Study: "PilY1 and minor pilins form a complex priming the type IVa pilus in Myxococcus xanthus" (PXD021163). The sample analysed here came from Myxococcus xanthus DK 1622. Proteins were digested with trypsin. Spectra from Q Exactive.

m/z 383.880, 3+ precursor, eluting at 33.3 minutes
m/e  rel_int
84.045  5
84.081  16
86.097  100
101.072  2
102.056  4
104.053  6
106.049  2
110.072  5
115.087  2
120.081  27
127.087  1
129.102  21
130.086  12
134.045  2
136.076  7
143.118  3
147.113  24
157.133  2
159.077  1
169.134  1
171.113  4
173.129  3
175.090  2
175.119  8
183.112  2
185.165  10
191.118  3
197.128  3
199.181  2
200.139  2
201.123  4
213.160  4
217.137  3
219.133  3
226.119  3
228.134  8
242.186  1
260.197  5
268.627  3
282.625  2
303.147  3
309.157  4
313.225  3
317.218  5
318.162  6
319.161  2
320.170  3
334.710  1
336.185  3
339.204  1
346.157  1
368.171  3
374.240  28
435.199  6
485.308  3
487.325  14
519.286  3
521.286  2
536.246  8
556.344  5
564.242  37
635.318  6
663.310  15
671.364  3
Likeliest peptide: YRDEVLGGLK
ID confidence: 99%
Competing matches: n/a
PTMs: none
Molecular formula: C51H84N14O16
Calculated mass: 1148.6190 Da
Explained intensity: 73%
Bond coverage: 8 of 9
Observed mass: 1148.618 Da
Annotated peaks: 86.097 is Imm-L/I | 564.242 is b4 | 374.240 is y4 | 147.113 is y1 | 129.102 is y1-H2O | 84.081 is Imm-K-NH3 | 663.310 is b5 | 487.325 is y5 | 130.086 is y1-NH3 | 185.165 is int VL-CO | 228.134 is int LGG | 536.246 is a4 | 136.076 is Imm-Y | 435.199 is b3 | 635.318 is a5 | 84.045 is Imm-E-H2O | 317.218 is y3 | 260.197 is y2 | 213.160 is int VL | 171.113 is int LG | 102.056 is Imm-E | 143.118 is int LG-CO | 303.147 is b2-NH3 | 320.170 is b2 | 282.625 is b4^2 | 242.186 is y2-H2O